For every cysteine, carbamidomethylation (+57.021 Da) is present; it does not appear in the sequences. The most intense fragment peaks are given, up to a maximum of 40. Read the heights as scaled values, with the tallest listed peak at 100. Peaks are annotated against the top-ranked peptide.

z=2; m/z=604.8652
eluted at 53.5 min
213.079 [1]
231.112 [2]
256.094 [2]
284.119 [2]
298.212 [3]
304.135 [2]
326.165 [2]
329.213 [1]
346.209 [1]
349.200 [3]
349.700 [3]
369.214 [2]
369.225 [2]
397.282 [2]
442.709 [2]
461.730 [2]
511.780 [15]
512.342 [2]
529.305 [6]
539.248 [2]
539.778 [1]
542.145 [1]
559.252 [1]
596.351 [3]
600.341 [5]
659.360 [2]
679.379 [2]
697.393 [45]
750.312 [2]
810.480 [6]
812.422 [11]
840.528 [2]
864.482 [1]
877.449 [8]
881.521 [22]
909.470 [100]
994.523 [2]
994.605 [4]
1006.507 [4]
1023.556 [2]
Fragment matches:
y3 +PPR	369.225
y5 +NL	596.351
y6 +T	697.393
y6^2	349.200
y7 +I	810.480
y8 +A	881.521
y9 +L	994.605
b5	512.342
b8 +TNL	840.528
y6-H2O	679.379
y8-NH3	864.482
LLA internal	298.212
Rank 1: TLLAITNLPPR
Conf.: 0.50
Runners-up: TLIAITNLPPR (confidence 0.50)
These differ only by I and L, which have the same mass.

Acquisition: The protease here was trypsin.